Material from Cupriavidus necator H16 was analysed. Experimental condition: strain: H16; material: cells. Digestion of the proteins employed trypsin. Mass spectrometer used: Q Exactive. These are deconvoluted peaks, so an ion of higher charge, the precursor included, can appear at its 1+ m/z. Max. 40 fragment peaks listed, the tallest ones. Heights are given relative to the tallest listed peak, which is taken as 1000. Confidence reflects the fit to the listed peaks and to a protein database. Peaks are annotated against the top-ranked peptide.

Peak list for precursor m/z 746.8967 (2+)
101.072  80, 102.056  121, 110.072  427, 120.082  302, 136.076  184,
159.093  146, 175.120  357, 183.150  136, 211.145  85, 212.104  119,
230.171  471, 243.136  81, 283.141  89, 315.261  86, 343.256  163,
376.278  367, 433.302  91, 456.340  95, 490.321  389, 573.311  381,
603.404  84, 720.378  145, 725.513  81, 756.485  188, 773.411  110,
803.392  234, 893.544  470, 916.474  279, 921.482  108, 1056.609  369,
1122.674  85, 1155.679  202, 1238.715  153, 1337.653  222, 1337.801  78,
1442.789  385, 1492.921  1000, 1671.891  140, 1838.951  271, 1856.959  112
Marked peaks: y1 +R = 175.120 | y6 = 773.411 | b3 +[+229.1629]-DLD = 573.311 | b4 +F = 720.378 | Imm-F = 120.082 | Imm-W = 159.093 | tag ion = 230.171
Peptide candidates:
1. [+229.1629]-DLDFPWFPAR, 0.80
2. [+229.1629]-LDDFPWFPAR, 0.05
Precursor neutral mass: 1491.779 Da